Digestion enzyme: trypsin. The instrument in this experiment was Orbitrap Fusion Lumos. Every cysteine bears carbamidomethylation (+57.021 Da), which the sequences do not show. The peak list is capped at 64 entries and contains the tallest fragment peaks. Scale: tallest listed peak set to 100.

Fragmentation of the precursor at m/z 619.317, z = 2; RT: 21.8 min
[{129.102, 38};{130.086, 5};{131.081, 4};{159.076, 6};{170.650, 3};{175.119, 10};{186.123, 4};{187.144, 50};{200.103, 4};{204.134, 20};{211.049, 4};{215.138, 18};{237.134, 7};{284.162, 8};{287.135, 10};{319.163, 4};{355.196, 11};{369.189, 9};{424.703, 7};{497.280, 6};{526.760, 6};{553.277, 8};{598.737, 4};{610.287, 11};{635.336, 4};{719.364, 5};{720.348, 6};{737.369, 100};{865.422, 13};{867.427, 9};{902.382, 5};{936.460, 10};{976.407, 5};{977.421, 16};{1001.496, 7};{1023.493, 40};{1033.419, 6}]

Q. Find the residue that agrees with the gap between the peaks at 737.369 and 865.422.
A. The gap comes to 128.053. The residue that fits is glutamine (Q), residue mass 128.059.

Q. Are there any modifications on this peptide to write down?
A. Negative.

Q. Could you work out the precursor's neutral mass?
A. It is 1236.619 Da, since (m/z − 1.00728) × 2 gives that value.

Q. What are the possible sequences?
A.
- TISAQPSGPSHR - 99%

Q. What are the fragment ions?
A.
int(SA-CO): 131.081
int(SA): 159.076
y1: 175.119
a2: 187.144
int(AQ): 200.103
b2: 215.138
b3-H2O: 284.162
int(SAQ): 287.135
b4-H2O: 355.196
y7++: 369.189
y8-NH3++: 424.703
y5: 553.277
y7-H2O: 719.364
y7-NH3: 720.348
y7: 737.369
y8: 865.422
y9: 936.460
y10: 1023.493

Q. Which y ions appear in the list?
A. y1, y5, y7, y8, y9 and y10.

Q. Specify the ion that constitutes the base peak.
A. At m/z 737.369: y7, corresponding to the last 7 residues (PSGPSHR), charge 1+.